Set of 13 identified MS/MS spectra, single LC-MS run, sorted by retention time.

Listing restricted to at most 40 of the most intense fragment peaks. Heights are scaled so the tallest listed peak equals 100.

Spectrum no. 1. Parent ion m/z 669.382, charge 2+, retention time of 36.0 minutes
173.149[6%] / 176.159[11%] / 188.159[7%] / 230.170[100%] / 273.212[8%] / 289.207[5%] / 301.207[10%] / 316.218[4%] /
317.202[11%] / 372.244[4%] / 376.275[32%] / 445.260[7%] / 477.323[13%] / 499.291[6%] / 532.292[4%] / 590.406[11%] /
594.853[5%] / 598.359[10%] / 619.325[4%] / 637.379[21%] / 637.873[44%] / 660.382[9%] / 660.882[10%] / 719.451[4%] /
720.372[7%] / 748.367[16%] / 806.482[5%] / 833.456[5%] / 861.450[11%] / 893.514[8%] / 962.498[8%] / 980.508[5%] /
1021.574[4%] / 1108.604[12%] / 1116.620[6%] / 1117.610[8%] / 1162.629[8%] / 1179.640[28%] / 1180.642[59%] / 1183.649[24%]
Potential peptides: {"[TMT6plex]-SQSSELTK[TMT6plex]": 0.99}
Mods: a TMT 6/10/11-plex tag on the N-terminus and a TMT 6/10/11-plex tag on K8
Matched intensity: 49%
Measured neutral mass: 1336.749 Da
Peaks accounted for:
230.17  tag ion
376.28  y(1)
748.37  b(5)
477.32  y(2)
590.41  y(3)
861.45  b(6)
317.20  b(1)
660.88  precursor-H2O²⁺ M+1
660.38  precursor-H2O²⁺
962.50  b(7)
893.51  y(6)
445.26  b(2)
720.37  a(5)
289.21  a(1)
806.48  y(5)
833.46  a(6)
532.29  b(3)
719.45  y(4)
1021.57  y(7)
619.33  b(4)

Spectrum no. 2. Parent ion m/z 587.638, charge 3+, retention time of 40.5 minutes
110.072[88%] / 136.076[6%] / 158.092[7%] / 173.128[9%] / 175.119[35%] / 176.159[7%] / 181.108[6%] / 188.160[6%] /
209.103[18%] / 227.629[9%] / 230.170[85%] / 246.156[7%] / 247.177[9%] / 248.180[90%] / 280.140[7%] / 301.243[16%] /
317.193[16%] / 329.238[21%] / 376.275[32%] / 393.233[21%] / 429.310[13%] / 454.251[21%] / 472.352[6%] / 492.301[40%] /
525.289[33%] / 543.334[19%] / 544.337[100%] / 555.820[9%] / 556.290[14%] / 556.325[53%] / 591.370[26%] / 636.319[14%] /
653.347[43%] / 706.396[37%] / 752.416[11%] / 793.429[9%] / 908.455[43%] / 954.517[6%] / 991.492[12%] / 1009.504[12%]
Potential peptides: {"[TMT6plex]-YVVDSDTVQAHAAR": 0.99}
Mods: a TMT 6/10/11-plex tag on the N-terminus
Matched intensity: 60%
Measured neutral mass: 1759.892 Da
Peaks accounted for:
110.07  Imm-H
230.17  tag ion
653.35  y(6)
908.46  b(6)
492.30  b(2)
706.40  b(4)
175.12  y(1)
525.29  y(5)
591.37  b(3)
393.23  b(1)
454.25  y(4)
209.10  int AH
317.19  y(3)
636.32  y(6)-NH3
1009.50  b(7)
991.49  b(7)-H2O
752.42  y(7)
227.63  y(4)²⁺
793.43  b(5)
280.14  int AHA
246.16  y(2)
158.09  y(1)-NH3
181.11  int AH-CO
136.08  Imm-Y

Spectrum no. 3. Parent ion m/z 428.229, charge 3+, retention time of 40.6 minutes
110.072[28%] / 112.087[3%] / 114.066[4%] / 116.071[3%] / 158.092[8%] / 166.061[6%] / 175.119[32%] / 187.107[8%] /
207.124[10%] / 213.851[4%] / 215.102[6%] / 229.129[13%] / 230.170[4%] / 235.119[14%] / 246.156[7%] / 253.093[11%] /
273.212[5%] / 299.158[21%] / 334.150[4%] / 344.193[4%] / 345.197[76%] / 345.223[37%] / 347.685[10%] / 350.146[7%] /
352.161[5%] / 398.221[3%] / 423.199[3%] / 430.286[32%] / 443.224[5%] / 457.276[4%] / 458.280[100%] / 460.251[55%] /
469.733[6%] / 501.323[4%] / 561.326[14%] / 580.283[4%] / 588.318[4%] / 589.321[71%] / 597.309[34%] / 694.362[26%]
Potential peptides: {"[TMT6plex]-DLMPHDVAR": 0.99}
Mods: a TMT 6/10/11-plex tag on the N-terminus
Matched intensity: 94%
Measured neutral mass: 1281.665 Da
Peaks accounted for:
458.28  b(2)
345.20  b(1)
589.32  b(3)
460.25  y(4)
345.22  y(3)
597.31  y(5)
175.12  y(1)
430.29  a(2)
110.07  Imm-H
694.36  y(6)
299.16  y(5)²⁺
561.33  a(3)
235.12  int PH
229.13  y(2)-NH3
253.09  int HD
207.12  int PH-CO
347.69  y(6)²⁺
158.09  y(1)-NH3
187.11  int DV-CO
350.15  int PHD
246.16  y(2)
469.73  b(6)²⁺
215.10  int DV
352.16  int HDV
443.22  y(4)-NH3
230.17  tag ion
580.28  y(5)-NH3
112.09  Imm-R-NH3
423.20  int HDVA

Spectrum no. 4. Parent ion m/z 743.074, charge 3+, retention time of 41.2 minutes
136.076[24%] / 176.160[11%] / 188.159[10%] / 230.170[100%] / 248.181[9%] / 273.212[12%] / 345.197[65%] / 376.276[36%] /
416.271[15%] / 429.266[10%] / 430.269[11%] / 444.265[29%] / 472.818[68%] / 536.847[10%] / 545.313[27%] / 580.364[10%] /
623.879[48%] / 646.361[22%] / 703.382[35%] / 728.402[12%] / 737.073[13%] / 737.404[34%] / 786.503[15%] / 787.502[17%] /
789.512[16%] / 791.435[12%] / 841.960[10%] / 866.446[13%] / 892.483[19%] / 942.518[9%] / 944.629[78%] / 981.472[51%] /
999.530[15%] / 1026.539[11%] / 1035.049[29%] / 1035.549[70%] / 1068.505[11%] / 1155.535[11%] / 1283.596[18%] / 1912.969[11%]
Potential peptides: {"[TMT6plex]-DVTTGYDSSQPNK[TMT6plex]K[TMT6plex]": 0.99}
Mods: a TMT 6/10/11-plex tag on the N-terminus, a TMT 6/10/11-plex tag on K13 and a TMT 6/10/11-plex tag on K14
Matched intensity: 74%
Measured neutral mass: 2226.200 Da
Peaks accounted for:
230.17  tag ion
944.63  y(4)
472.82  y(4)²⁺
345.20  b(1)
981.47  b(7)
623.88  y(7)²⁺
376.28  y(1)
703.38  b(5)
737.40  precursor-NH3³⁺
444.27  b(2)
545.31  b(3)
136.08  Imm-Y
646.36  b(4)
892.48  y(12)²⁺
1283.60  b(10)
416.27  a(2)
737.07  precursor-H2O³⁺
866.45  b(6)
791.44  y(10)²⁺
1068.51  b(8)
1155.54  b(9)
580.36  y(6)²⁺
841.96  y(11)²⁺
536.85  y(5)²⁺

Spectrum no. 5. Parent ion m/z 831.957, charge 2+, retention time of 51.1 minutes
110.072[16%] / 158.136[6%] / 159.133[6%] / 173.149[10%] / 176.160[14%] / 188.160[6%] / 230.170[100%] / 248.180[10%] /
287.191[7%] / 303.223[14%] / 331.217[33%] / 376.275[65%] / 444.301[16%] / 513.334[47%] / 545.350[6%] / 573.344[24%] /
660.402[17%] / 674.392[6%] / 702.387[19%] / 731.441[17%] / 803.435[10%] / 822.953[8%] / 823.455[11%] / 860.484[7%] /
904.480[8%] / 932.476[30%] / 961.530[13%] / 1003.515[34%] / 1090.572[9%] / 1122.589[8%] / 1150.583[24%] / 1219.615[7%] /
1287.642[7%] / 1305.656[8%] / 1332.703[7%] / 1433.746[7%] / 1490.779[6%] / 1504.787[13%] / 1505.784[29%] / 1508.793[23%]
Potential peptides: {"[TMT6plex]-TLEETEAFHK[TMT6plex]": 0.99}
Mods: a TMT 6/10/11-plex tag on the N-terminus and a TMT 6/10/11-plex tag on K10
Matched intensity: 80%
Measured neutral mass: 1661.899 Da
Peaks accounted for:
230.17  tag ion
376.28  y(1)
513.33  y(2)
1003.52  b(7)
331.22  b(1)
932.48  b(6)
573.34  b(3)
1150.58  b(8)
702.39  b(4)
731.44  y(4)
660.40  y(3)
444.30  b(2)
110.07  Imm-H
303.22  a(1)
961.53  y(6)
823.46  precursor-H2O²⁺ M+1
803.44  b(5)
1090.57  y(7)
904.48  a(6)
822.95  precursor-H2O²⁺
1122.59  a(8)
1332.70  y(9)
1219.62  y(8)
860.48  y(5)
1287.64  b(9)
674.39  a(4)
545.35  a(3)

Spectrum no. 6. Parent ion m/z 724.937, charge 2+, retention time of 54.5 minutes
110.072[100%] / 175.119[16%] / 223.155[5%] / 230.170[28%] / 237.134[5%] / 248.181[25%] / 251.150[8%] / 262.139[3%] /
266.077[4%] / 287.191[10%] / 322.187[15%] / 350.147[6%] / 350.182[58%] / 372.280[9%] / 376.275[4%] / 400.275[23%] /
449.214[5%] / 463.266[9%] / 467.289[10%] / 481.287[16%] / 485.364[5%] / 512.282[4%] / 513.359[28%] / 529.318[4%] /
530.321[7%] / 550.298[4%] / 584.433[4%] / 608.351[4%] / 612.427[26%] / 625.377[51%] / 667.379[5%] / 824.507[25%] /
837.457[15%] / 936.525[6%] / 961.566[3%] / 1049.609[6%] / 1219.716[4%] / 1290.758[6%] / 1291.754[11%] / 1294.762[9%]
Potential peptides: {"[TMT6plex]-GLLVPDHVITR": 0.99}
Mods: a TMT 6/10/11-plex tag on the N-terminus
Matched intensity: 67%
Measured neutral mass: 1447.859 Da
Peaks accounted for:
110.07  Imm-H
625.38  y(5)
230.17  tag ion
513.36  b(3)
612.43  b(4)
824.51  b(6)
400.28  b(2)
175.12  y(1)
481.29  b(7)²⁺
837.46  y(7)
287.19  b(1)
372.28  a(2)
350.15  int PDH
1049.61  y(9)
936.53  y(8)
449.21  int VPDH
485.36  a(3)
237.13  int HV
584.43  a(4)
608.35  y(5)-NH3
961.57  b(7)

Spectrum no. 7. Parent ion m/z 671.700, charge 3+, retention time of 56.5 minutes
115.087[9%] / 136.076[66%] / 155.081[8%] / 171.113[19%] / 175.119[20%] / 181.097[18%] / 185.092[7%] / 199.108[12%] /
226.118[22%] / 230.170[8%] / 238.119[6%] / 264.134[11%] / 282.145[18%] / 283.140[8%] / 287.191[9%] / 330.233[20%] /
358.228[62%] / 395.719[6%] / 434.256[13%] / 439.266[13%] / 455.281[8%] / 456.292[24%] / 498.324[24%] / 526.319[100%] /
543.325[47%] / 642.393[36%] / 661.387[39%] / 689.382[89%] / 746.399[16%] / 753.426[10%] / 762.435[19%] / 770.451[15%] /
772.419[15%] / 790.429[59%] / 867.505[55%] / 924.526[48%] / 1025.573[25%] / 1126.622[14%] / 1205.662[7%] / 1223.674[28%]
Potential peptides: {"[TMT6plex]-GAPAYTPTTGPQVSPLAR": 0.99}
Mods: a TMT 6/10/11-plex tag on the N-terminus
Matched intensity: 94%
Measured neutral mass: 2012.078 Da
Peaks accounted for:
526.32  b(4)
689.38  b(5)
136.08  Imm-Y
358.23  b(2)
790.43  b(6)
867.51  y(8)
924.53  y(9)
543.33  y(5)
661.39  a(5)
642.39  y(6)
1223.67  y(12)
1025.57  y(10)
498.32  a(4)
456.29  y(4)
226.12  int PQ
175.12  y(1)
330.23  a(2)
171.11  int TP-CO
762.44  a(6)
181.10  int TP-H2O
770.45  y(7)
772.42  b(6)-H2O
1126.62  y(11)
439.27  y(4)-NH3
434.26  y(8)²⁺
199.11  int TP
753.43  y(7)-NH3
287.19  b(1)
155.08  int GP
230.17  tag ion
283.14  int GPQ
455.28  b(3)
185.09  int SP
1205.66  y(12)-H2O

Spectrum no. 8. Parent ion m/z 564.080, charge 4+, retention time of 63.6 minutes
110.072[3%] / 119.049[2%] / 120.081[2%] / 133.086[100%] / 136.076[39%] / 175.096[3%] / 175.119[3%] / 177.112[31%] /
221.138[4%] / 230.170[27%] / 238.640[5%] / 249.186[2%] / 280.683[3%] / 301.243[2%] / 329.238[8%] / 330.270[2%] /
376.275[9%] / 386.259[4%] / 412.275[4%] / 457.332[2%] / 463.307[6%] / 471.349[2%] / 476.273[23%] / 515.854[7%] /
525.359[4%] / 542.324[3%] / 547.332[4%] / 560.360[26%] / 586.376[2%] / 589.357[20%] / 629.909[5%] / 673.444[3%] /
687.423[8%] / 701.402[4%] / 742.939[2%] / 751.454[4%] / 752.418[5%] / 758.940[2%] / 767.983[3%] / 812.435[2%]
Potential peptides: {"[TMT6plex]-VM[Oxidation]IYQDEVK[TMT6plex]LPSK[TMT6plex]": 0.99}
Mods: a TMT 6/10/11-plex tag on the N-terminus, oxidation on M2, a TMT 6/10/11-plex tag on K9 and a TMT 6/10/11-plex tag on K13
Matched intensity: 55%
Measured neutral mass: 2252.291 Da
Peaks accounted for:
136.08  Imm-Y
230.17  tag ion
560.36  y(3)
476.27  b(2)
589.36  b(3)
376.28  y(1)
329.24  b(1)
687.42  y(8)²⁺
515.85  y(5)²⁺
463.31  y(2)
752.42  b(4)
629.91  y(7)²⁺
751.45  y(9)²⁺
412.28  b(2)-CH4SO
525.36  b(3)-CH4SO
701.40  int DEVK[TMT6plex]
280.68  y(3)²⁺
673.44  y(4)
586.38  int EVK[TMT6plex]
742.94  y(9)-NH3²⁺
301.24  a(1)
457.33  int VK[TMT6plex]
471.35  int K[TMT6plex]L

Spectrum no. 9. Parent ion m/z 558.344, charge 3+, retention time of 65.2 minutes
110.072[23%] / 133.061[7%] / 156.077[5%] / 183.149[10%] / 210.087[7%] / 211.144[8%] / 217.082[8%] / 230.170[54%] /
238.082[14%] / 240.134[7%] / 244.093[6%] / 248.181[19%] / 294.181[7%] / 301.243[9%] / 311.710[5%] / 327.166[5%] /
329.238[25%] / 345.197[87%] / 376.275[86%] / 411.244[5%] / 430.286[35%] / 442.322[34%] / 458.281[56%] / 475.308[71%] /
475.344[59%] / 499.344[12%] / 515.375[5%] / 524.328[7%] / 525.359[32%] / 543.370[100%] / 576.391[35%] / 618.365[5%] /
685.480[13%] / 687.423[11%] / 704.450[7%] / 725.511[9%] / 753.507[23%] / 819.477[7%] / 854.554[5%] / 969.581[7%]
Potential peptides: {"[TMT6plex]-VLTPLTDQTVK[TMT6plex]": 0.99}
Mods: a TMT 6/10/11-plex tag on the N-terminus and a TMT 6/10/11-plex tag on K11
Matched intensity: 59%
Measured neutral mass: 1672.010 Da
Peaks accounted for:
543.37  b(3)
376.28  y(1)
475.34  y(2)
230.17  tag ion
576.39  y(3)
442.32  b(2)
525.36  b(3)-H2O
329.24  b(1)
753.51  b(5)
687.42  y(4)-NH3
183.15  int PL-CO
725.51  a(5)
301.24  a(1)
217.08  int TD
211.14  int PL
704.45  y(4)
969.58  b(7)
819.48  y(5)
244.09  int DQ
515.38  a(3)
411.24  y(9)³⁺
854.55  b(6)

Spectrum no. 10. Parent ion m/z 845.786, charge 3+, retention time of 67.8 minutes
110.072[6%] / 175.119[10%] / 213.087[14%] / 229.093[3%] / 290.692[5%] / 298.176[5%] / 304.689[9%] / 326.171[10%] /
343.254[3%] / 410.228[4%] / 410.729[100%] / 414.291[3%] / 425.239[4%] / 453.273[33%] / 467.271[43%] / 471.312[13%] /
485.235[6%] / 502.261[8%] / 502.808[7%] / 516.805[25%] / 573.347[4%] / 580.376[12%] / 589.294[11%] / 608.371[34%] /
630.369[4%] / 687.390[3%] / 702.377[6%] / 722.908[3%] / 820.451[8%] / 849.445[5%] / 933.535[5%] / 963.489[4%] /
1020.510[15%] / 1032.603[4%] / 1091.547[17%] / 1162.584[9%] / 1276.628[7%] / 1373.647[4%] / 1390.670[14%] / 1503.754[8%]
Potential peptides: {"[TMT6plex]-IAGHPDIVINNAAGNFISPTER": 0.99}
Mods: a TMT 6/10/11-plex tag on the N-terminus
Matched intensity: 90%
Measured neutral mass: 2534.336 Da
Peaks accounted for:
410.73  b(6)²⁺
467.27  b(7)²⁺
608.37  b(4)
516.81  b(8)²⁺
1091.55  y(10)
1020.51  y(9)
213.09  int PD
1390.67  y(13)
471.31  b(3)
580.38  a(4)
589.29  y(5)
326.17  int PDI
175.12  y(1)
304.69  b(4)²⁺
1162.58  y(11)
820.45  b(6)
1503.75  y(14)
502.26  y(4)
1276.63  y(12)
110.07  Imm-H
485.24  y(4)-NH3
702.38  y(6)
849.45  y(7)
298.18  int ISP
933.54  b(7)
1032.60  b(8)
1373.65  y(13)-NH3
630.37  b(10)²⁺
963.49  y(8)
425.24  int PDIV
573.35  b(9)²⁺
687.39  b(11)²⁺
722.91  b(12)²⁺
343.25  b(1)
229.09  int NN
414.29  b(2)

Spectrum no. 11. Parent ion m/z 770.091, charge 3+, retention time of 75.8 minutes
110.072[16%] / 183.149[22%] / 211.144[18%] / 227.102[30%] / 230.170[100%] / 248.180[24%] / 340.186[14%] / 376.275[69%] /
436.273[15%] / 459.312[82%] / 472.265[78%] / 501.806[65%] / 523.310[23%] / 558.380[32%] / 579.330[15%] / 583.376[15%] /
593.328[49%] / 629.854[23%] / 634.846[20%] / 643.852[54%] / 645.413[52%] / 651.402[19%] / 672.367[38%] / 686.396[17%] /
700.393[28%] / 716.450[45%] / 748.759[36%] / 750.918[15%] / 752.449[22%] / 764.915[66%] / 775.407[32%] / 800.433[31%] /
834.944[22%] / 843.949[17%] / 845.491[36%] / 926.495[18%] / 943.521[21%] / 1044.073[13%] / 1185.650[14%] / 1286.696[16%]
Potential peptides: {"[TMT6plex]-TIRPMDIETIEASVM[Oxidation]K[TMT6plex]": 0.99}
Mods: a TMT 6/10/11-plex tag on the N-terminus, oxidation on M15 and a TMT 6/10/11-plex tag on K16
Matched intensity: 70%
Measured neutral mass: 2307.251 Da
Peaks accounted for:
230.17  tag ion
459.31  y(2)-CH4SO
472.27  b(6)²⁺
376.28  y(1)
764.92  b(11)²⁺
643.85  b(9)²⁺
645.41  y(4)-CH4SO
593.33  b(8)²⁺
716.45  y(5)-CH4SO
748.76  precursor-CH4SO³⁺
845.49  y(6)-CH4SO
558.38  y(3)-CH4SO
800.43  b(12)²⁺
700.39  b(10)²⁺
523.31  y(2)
834.94  b(13)-H2O²⁺
943.52  b(6)
634.85  b(9)-H2O²⁺
926.50  b(6)-NH3
843.95  b(13)²⁺
1286.70  b(9)
583.38  b(3)-NH3
1185.65  b(8)

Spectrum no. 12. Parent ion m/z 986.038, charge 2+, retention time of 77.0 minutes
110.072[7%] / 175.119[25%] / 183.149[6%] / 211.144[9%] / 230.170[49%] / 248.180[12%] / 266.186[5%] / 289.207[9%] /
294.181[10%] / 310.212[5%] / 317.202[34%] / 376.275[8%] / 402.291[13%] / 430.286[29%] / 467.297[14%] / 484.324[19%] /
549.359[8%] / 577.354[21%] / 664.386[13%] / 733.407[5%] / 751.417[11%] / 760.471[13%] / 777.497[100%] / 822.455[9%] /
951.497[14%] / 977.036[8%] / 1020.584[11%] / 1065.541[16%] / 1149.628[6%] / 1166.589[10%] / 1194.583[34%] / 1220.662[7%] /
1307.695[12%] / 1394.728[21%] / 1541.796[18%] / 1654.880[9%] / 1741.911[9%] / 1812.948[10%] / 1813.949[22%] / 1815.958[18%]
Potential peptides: {"[TMT6plex]-SLFSSAENEPPVPLVR": 0.99}
Mods: a TMT 6/10/11-plex tag on the N-terminus
Matched intensity: 86%
Measured neutral mass: 1970.061 Da
Peaks accounted for:
777.50  y(7)
230.17  tag ion
1194.58  b(9)
317.20  b(1)
430.29  b(2)
175.12  y(1)
577.35  b(3)
1394.73  y(13)
484.32  y(4)
1541.80  y(14)
1065.54  b(8)
467.30  y(4)-NH3
951.50  b(7)
402.29  a(2)
760.47  y(7)-NH3
664.39  b(4)
1307.70  y(12)
1020.58  y(9)
751.42  b(5)
294.18  int PPV
1166.59  a(9)
822.46  b(6)
1654.88  y(15)
289.21  a(1)
211.14  int PL
549.36  a(3)
977.04  precursor-H2O²⁺
1220.66  y(11)
183.15  int PL-CO
1149.63  y(10)
310.21  int VPL
733.41  b(5)-H2O

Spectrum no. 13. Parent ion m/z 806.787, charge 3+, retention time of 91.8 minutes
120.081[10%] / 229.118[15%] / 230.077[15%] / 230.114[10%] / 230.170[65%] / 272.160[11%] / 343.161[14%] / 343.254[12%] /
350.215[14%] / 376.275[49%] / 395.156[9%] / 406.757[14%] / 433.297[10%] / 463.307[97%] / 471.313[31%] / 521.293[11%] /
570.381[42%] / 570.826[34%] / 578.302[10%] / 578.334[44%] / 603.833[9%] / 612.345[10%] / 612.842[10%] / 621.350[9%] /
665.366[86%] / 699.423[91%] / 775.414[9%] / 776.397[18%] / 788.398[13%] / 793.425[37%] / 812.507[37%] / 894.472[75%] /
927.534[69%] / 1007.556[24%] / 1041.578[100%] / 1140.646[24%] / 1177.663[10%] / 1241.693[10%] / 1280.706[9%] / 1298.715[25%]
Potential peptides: {"[TMT6plex]-LQVELDNVTGLLTQSDSK[TMT6plex]": 0.99}
Mods: a TMT 6/10/11-plex tag on the N-terminus and a TMT 6/10/11-plex tag on K18
Matched intensity: 86%
Measured neutral mass: 2417.339 Da
Peaks accounted for:
1041.58  b(7)
463.31  y(2)
699.42  b(4)
665.37  y(4)
894.47  y(6)
927.53  b(6)
230.17  tag ion
376.28  y(1)
578.33  y(3)
570.38  b(3)
793.43  y(5)
812.51  b(5)
471.31  b(2)
1298.72  b(10)
1007.56  y(7)
1140.65  b(8)
776.40  y(5)-NH3
230.08  int DN
229.12  int VE
343.16  int LDN
343.25  b(1)
272.16  int TGL
1177.66  y(9)
230.11  int TQ
1241.69  b(9)
1280.71  b(10)-H2O
775.41  y(5)-H2O

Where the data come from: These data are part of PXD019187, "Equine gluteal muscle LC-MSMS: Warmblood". Source species: Equus caballus. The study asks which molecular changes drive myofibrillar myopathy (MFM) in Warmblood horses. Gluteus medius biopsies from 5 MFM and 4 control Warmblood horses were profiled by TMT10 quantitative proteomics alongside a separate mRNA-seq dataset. Sample details: strain: Warmblood; material: gluteus medius muscle; mixed groups: myofibrillar myopathy and control horses in one TMT10 set; extract: RIPA buffer protein extract, tryptic peptides. The peptides come from proteins digested with trypsin. Measurements were performed with Q Exactive HF as the instrument.